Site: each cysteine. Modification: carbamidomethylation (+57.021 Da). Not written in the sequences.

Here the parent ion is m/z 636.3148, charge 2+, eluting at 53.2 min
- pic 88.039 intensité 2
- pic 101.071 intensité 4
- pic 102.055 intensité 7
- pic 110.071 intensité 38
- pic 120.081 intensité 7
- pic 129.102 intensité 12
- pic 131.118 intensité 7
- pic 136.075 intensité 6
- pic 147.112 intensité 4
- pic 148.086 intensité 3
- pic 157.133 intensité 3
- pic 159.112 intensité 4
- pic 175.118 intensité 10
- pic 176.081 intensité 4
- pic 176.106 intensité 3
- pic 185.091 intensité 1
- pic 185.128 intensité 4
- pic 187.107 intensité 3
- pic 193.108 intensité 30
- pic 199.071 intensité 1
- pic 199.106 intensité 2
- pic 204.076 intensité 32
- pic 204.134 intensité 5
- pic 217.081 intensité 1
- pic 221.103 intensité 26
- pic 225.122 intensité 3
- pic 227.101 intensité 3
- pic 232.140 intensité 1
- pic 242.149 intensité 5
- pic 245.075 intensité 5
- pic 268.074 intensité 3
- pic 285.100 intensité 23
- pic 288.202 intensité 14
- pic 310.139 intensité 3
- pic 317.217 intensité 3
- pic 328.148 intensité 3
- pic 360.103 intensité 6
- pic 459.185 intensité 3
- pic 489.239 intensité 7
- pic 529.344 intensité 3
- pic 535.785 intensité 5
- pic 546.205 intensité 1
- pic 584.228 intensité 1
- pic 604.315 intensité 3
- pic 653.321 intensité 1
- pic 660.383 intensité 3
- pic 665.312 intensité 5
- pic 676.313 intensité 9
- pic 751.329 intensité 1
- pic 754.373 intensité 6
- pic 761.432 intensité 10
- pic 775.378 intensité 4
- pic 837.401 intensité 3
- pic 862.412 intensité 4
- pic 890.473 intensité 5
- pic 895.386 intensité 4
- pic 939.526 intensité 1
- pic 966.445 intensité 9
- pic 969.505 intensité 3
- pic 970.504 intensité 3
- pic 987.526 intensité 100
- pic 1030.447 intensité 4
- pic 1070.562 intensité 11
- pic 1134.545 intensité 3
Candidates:
1. HM(+15.99)PETMLQLR (confidence 99%)
Modifications: oxidation on M2
Formula: C53H90N16O16S2
Monoisotopic mass: 1270.6162 Da
Matched intensity: 56%
Bonds covered: 7 of 9
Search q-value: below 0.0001
Taxon: Mytilus edulis
Labelled peaks: 175.12 (y1), 288.20 (y2), 529.34 (y4), 660.38 (y5), 761.43 (y6), 890.47 (y7), 987.53 (y8), 285.10 (b2), 970.50 (y8-NH3), 1070.56 (y9-CH4SO), 221.10 (b2-CH4SO), 604.32 (p-CH4SO(2+)), 199.11 (internal-PE-CO), 227.10 (internal-PE), 242.15 (internal-LQ), 310.14 (internal-PET-H2O), 328.15 (internal-PET), 459.19 (internal-PETM), 101.07 (Imm-Q), 102.06 (Imm-E), 110.07 (Imm-H)

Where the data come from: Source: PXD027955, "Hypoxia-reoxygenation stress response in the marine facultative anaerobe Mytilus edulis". Species of origin: Mytilus edulis. Experimental condition: material: digestive gland mitochondria; extract: phosphoprotein enrichment; treatment: hypoxia-reoxygenation (10 min anoxia, 15 min reoxygenation). The enzyme used for digestion was trypsin. Acquisition was done on Q Exactive.